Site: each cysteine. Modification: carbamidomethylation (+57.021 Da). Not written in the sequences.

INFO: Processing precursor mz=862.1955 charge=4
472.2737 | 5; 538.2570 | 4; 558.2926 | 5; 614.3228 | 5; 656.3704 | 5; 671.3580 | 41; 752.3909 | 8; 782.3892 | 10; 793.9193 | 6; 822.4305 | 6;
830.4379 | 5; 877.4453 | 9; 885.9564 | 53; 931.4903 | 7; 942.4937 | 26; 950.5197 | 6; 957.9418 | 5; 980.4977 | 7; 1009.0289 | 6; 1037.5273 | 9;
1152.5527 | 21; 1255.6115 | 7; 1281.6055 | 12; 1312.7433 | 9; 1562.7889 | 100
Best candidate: AGAHKQEAHLALNPFGQIPALEDGDLTLFESR (90%)
Mods: none | Formula: C153H237N43O48 | Matched intensity: 78% | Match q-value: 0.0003 | Observed mass: 3444.753 Da | Order not shown by the fragments: A1-L12, P14-Q17, P19-L21, D25-L26, T27-L28, F29-R32
Peak identities:
538.2570 → y4
614.3228 → b12 2+
671.3580 → b13 2+
752.3909 → y6
877.4453 → b17-NH3 2+
885.9564 → b17 2+
942.4937 → b18 2+
980.4977 → y8
1037.5273 → y9
1152.5527 → y10
1281.6055 → y11
1562.7889 → y14

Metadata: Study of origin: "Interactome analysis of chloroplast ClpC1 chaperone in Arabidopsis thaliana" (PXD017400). Taxon: Arabidopsis thaliana. Experimental condition: material: rosette leaf, StrepTactin affinity eluate. Digest: trypsin. Instrument of acquisition: Q Exactive.